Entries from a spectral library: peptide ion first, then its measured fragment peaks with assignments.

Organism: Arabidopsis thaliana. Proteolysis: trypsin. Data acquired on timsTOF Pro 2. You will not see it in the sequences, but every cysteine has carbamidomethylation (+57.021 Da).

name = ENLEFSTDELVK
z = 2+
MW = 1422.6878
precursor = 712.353
MZ	I	assignment
216.102	13
227.085	7
228.134	16	internal-NL
243.135	10	internal-LE
246.181	11	y2
263.083	7
271.131	9
295.143	9
317.098	7
339.166	32	b3-H2O
346.124	8	internal-TDE
357.174	19	b3
359.201	11
377.184	19
385.127	8
404.218	7
417.186	8
433.211	7
468.208	9	b4-H2O
469.189	8	b4-NH3
477.238	11
486.226	13	b4
488.308	7	y4
508.223	6
511.300	13
527.130	12
536.286	9
555.770	7
559.736	8
573.779	9
581.165	10
586.337	7
590.838	10
591.857	8
606.279	9
613.333	9
615.268	8	b5-H2O
625.173	8
639.324	9	y11-NH3²⁺
646.331	9
669.837	11
677.337	18
687.801	7
696.343	10
704.371	25
704.391	12	y6
714.017	9
733.899	8
782.386	6
783.407	7
784.391	17
791.412	89	y7
897.413	7
938.480	100	y8
977.450	7
982.466	6
994.376	7
1000.490	8
1007.521	7
1049.504	7	y9-H2O
1067.521	34	y9
1068.518	36	y9 iso1
1069.556	9
1351.585	11
END
Confidence in the match: 0.99

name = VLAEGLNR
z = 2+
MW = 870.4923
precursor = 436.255
MZ	I	assignment
243.111	4
249.158	3
289.163	4	y2
300.156	3	internal-EGL
321.197	4
349.620	6
363.768	2
417.684	7
424.227	4
427.728	4
458.212	5
459.267	2	y4
460.276	3
471.268	3
489.202	2
496.227	4
531.293	4
533.756	7
546.293	3
566.248	1
588.309	26	y5
591.213	1
595.284	7
596.226	3
602.371	4
602.978	3
604.707	2
618.912	3
627.303	3
631.386	2
632.383	3
641.343	4
658.310	4
658.330	5
659.345	100	y6
661.480	1
723.329	3
743.357	4
756.433	3
768.397	2
772.429	8	y7
872.444	10
END
Confidence in the match: 0.99